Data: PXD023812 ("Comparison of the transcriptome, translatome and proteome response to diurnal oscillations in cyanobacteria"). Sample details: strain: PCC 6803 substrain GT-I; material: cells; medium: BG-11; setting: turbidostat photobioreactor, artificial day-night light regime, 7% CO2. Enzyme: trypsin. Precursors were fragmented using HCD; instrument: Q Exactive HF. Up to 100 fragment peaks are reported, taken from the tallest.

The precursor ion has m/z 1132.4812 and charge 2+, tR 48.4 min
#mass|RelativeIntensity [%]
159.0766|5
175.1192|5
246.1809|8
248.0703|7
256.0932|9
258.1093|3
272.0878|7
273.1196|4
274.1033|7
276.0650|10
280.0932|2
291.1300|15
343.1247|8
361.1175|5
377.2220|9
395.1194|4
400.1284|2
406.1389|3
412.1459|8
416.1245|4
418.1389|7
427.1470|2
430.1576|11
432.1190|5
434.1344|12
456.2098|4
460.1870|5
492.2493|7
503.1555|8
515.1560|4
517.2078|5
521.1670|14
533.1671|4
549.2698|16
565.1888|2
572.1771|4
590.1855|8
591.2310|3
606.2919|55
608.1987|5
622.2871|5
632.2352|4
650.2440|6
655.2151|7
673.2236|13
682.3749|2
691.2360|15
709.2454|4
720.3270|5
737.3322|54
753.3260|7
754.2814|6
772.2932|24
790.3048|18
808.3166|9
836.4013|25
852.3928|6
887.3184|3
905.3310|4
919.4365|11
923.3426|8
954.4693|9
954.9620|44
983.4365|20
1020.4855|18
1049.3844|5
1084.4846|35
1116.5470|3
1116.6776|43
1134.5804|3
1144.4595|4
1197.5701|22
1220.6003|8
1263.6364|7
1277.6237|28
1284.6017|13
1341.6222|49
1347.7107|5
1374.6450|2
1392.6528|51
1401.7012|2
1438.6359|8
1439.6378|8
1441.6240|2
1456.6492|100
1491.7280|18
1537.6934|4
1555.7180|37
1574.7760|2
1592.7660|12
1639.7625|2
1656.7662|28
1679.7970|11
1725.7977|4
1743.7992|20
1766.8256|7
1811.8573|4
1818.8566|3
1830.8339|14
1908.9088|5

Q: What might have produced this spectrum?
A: GTDC[Carbamidomethyl]SSTVDGSLTM[Oxidation]VMGGDMVK
Assignment confidence: confident, 98%

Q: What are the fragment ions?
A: 159.0766 (b_2) | 246.1809 (y_2) | 248.0703 (int. C[Carbamidomethyl]S) | 256.0932 (b_3-H2O) | 274.1033 (b_3) | 276.0650 (int. DC[Carbamidomethyl]) | 361.1175 (int. MGGD) | 377.2220 (y_3) | 406.1389 (a_4) | 416.1245 (b_4-H2O) | 434.1344 (b_4) | 492.2493 (y_4) | 503.1555 (b_5-H2O) | 521.1670 (b_5) | 549.2698 (y_5) | 590.1855 (b_6-H2O) | 606.2919 (y_6) | 608.1987 (b_6) | 691.2360 (b_7-H2O) | 709.2454 (b_7) | 737.3322 (y_7) | 790.3048 (b_8-H2O) | 808.3166 (b_8) | 836.4013 (y_8) | 905.3310 (b_9-H2O) | 919.4365 (y_9-CH4SO) | 923.3426 (b_9) | 983.4365 (y_9) | 1020.4855 (y_10-CH4SO) | 1049.3844 (b_11-H2O) | 1084.4846 (y_10) | 1197.5701 (y_11) | 1220.6003 (y_12-CH4SO) | 1277.6237 (y_13-CH4SO) | 1284.6017 (y_12) | 1341.6222 (y_13) | 1392.6528 (y_14-CH4SO) | 1438.6359 (y_14-H2O) | 1439.6378 (y_14-H2O isotope) | 1456.6492 (y_14) | 1491.7280 (y_15-CH4SO) | 1555.7180 (y_15) | 1592.7660 (y_16-CH4SO) | 1656.7662 (y_16) | 1679.7970 (y_17-CH4SO) | 1725.7977 (y_17-H2O) | 1743.7992 (y_17) | 1766.8256 (y_18-CH4SO) | 1830.8339 (y_18)